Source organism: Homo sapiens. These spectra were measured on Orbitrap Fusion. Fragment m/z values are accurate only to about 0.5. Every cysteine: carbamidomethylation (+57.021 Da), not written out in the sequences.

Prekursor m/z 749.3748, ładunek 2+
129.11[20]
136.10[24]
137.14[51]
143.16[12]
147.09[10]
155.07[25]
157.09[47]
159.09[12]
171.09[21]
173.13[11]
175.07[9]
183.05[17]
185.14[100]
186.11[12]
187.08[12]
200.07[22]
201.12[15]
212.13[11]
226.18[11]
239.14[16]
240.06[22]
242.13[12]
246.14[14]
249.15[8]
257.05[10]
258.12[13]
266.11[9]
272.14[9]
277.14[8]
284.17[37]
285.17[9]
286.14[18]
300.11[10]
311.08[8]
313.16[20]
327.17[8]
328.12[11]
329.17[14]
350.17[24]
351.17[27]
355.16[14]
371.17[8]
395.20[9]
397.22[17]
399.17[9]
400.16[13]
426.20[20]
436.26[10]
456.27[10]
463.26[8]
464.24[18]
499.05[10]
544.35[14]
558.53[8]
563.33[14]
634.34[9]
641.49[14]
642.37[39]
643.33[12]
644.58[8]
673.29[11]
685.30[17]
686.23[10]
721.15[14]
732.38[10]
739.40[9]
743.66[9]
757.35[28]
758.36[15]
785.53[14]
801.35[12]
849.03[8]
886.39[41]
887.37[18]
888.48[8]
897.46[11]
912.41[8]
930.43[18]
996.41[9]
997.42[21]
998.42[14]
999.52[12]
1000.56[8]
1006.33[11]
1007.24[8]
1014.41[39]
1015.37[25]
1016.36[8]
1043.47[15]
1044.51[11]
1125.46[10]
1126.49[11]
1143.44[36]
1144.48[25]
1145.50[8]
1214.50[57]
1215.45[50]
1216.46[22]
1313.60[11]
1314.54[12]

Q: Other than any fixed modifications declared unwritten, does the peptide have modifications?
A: Modified: yes (a heavy SILAC label on R13).

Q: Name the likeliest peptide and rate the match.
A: ALVAEQEDSEIQR(+10.01)
P(correct): 99%

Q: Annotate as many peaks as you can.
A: {"a(2)": 157.09, "y(1) or b(2)": 185.14, "b(3)-H2O": 266.11, "b(3)": 284.17, "y(2)": 313.16, "a(4)": 327.17, "b(4)": 355.16, "y(3)": 426.20, "a(5)": 456.27, "y(5)": 642.37, "y(5) 13C": 643.33, "y(6)": 757.35, "y(6) 13C": 758.36, "y(7)": 886.39, "y(7) 13C": 887.37, "y(8)-H2O": 996.41, "y(8)-NH3": 997.42, "y(8)-NH3 13C": 998.42, "y(8)": 1014.41, "y(8) 13C": 1015.37, "y(9)-H2O": 1125.46, "y(9)-NH3": 1126.49, "y(9)": 1143.44, "y(9) 13C": 1144.48, "y(10)": 1214.50, "y(10) 13C": 1215.45, "y(11) or b(12)": 1313.60}

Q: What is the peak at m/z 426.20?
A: m/z 426.20 = y(3); the last 3 residues (IQR), charge 1+.

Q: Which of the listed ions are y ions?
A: y2, y3, y5, y6, y7, y8, y9 and y10.